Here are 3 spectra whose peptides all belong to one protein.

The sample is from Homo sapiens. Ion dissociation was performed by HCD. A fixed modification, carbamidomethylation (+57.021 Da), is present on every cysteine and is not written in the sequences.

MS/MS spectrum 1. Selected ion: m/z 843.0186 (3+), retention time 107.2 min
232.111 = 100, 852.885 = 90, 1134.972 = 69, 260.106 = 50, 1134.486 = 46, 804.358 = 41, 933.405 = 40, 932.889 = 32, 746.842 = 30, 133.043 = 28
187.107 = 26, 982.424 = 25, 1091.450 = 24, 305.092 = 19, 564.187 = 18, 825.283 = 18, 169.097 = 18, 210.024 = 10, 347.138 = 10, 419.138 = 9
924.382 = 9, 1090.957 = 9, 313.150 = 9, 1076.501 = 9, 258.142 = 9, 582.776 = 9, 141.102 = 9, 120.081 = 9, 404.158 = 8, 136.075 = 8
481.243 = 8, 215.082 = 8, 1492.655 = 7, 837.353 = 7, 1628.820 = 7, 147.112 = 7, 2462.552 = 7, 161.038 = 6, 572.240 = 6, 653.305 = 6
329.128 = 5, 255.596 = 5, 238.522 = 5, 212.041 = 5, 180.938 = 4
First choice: CVSGCVCPDGLMDDGRGGCVVEK (secure)
Peaks accounted for: 147.11 (y1), 481.24 (y9^2), 1076.50 (y10), 746.84 (y14^2), 804.36 (y15^2), 852.89 (y16^2), 932.89 (y17^2), 982.42 (y18^2), 1090.96 (y20^2), 1134.49 (y21^2), 260.11 (b2), 347.14 (b3), 404.16 (b4), 564.19 (b5), 258.14 (y2-H2O), 924.38 (y17-NH3^2), 329.13 (b3-H2O), 133.04 (a1), 232.11 (a2), 837.35 (prec-NH3^3), 169.10 (int. VS-H2O), 187.11 (int. VS), 305.09 (int. SGC)

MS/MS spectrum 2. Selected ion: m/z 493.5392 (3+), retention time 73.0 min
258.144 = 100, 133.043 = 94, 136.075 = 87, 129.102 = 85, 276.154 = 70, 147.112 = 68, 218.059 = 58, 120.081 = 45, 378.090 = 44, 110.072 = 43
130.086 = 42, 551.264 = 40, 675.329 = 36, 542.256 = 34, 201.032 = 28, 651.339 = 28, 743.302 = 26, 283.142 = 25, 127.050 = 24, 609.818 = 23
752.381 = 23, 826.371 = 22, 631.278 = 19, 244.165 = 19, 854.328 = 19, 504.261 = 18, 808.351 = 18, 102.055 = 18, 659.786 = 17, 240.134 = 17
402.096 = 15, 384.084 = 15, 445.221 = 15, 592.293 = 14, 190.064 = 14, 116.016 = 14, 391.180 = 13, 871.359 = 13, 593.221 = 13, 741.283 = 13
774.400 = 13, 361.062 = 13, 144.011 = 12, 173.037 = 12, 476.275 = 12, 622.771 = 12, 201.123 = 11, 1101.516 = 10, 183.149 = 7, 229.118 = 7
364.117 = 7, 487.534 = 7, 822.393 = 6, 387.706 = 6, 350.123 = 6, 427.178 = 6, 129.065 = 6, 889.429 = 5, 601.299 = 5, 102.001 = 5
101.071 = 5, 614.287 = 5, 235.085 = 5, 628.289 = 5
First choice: CGCPDHTFLDEK (secure)
Peaks accounted for: 147.11 (y1), 276.15 (y2), 391.18 (y3), 504.26 (y4), 651.34 (y5), 752.38 (y6), 889.43 (y7), 445.22 (y7^2), 1101.52 (y9), 551.26 (y9^2), 631.28 (y10^2), 659.79 (y11^2), 218.06 (b2), 378.09 (b3), 364.12 (b6^2), 129.10 (y1-H2O), 130.09 (y1-NH3), 258.14 (y2-H2O), 542.26 (y9-H2O^2), 622.77 (y10-NH3^2), 593.22 (b10-H2O^2), 133.04 (a1), 190.06 (a2), 487.53 (prec-H2O^3), 201.12 (int. LD-CO), 229.12 (int. LD), 102.06 (imm. E), 110.07 (imm. H), 120.08 (imm. F)

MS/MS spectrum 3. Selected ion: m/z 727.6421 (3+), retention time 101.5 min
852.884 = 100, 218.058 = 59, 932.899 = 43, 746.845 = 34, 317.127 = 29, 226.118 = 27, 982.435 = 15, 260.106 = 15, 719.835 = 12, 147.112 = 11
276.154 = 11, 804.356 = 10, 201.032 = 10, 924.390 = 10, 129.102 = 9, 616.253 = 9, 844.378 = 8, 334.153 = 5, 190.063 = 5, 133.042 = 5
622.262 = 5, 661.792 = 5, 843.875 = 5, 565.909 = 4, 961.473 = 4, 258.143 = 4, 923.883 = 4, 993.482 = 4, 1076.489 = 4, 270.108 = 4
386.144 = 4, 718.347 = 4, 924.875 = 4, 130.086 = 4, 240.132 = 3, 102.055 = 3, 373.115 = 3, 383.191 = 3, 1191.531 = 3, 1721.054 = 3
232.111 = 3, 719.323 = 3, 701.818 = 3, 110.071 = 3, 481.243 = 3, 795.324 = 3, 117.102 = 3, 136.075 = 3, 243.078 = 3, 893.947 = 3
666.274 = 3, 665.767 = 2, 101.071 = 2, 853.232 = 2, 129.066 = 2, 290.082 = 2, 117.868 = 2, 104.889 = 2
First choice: GCVCPDGLMDDGRGGCVVEK (secure)
Peaks accounted for: 147.11 (y1), 276.15 (y2), 961.47 (y9), 481.24 (y9^2), 1191.53 (y11), 661.79 (y12^2), 746.85 (y14^2), 804.36 (y15^2), 852.88 (y16^2), 932.90 (y17^2), 982.44 (y18^2), 218.06 (b2), 317.13 (b3), 129.10 (y1-H2O), 130.09 (y1-NH3), 258.14 (y2-H2O), 843.88 (y16-H2O^2), 844.38 (y16-NH3^2), 923.88 (y17-H2O^2), 924.39 (y17-NH3^2), 190.06 (a2), 232.11 (int. CV-CO), 260.11 (int. CV), 270.11 (int. PDG), 373.12 (int. CPD), 383.19 (int. PDGL), 102.06 (imm. E), 133.04 (imm. C(cam))

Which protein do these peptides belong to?
Mucin-2 (MUC2, Q02817).